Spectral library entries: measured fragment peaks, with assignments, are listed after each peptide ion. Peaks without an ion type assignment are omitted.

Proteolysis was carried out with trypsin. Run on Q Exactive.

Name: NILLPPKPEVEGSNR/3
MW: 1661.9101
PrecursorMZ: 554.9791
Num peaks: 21
102.056 3 imm. E
175.119 16 y1
195.113 4 internal PP
200.140 95 a2
226.155 30 internal PK
227.102 5 internal PE
228.135 39 b2
308.161 5 internal PEV-18
323.209 18 b3-18
326.171 8 internal PEV
341.219 14 b3
433.215 14 y4
444.214 7 y8^2+
508.261 6 y9^2+
631.377 4 b6-17
661.325 13 y6
790.377 4 y7
887.423 91 y8
1015.510 6 y9
1112.562 26 y10
1209.618 100 y11
How sure: near certain, 99%

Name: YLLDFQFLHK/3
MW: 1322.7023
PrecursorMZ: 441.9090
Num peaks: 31
101.070 5 imm. Q
110.072 24 imm. H
120.081 34 imm. F
129.102 10 y1-18
130.086 4 y1-17
136.076 100 imm. Y
147.113 5 y1
199.180 8 internal LL-28
201.124 4 internal LD-28
223.158 1 internal LH-28
227.175 1 internal LL
229.118 4 internal LD
235.108 7 internal DF-28
249.160 23 a2
251.150 6 internal LH
263.103 2 internal DF
266.161 10 y2-18
276.135 5 internal FQ
277.155 3 b2
284.172 15 y2
342.202 1 internal LLD
391.160 5 internal DFQ
397.257 3 y3
398.216 1 internal FLH
423.203 2 internal FQF
538.230 1 internal DFQF
544.325 6 y4
655.355 3 y5-17
672.381 1 y5
819.448 4 y6
934.470 2 y7
How sure: near certain, 99%

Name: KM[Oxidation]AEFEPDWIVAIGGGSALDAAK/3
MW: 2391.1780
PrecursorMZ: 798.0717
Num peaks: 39
102.055 9 imm. E
120.081 25 imm. F
129.103 33 y1-18
130.086 4 y1-17
143.118 7 internal VA-28
147.113 15 y1
157.134 18 internal AI-28
159.092 100 imm. W
171.113 6 internal VA
185.129 4 internal AI
185.165 5 internal IV-28
201.088 7 internal AE
213.087 20 internal PD
213.160 4 internal IV
218.150 9 y2
289.187 16 y3
300.156 7 internal ALD
348.122 4 internal M[Oxidation]AE
399.166 22 internal PDW
404.216 23 y4
476.219 5 b4
512.251 8 internal PDWI
517.300 11 y5
588.339 4 y6
623.283 6 b5
688.331 12 b6-64
732.393 7 y8
752.332 37 b6
789.411 28 y9
846.435 87 y10
900.406 5 b8-64
959.514 23 y11
964.412 56 b8
1030.552 13 y12
1122.492 15 a9
1129.617 4 y13
1150.484 93 b9
1199.583 4 b10-64
1263.566 14 b10
How sure: near certain, 99%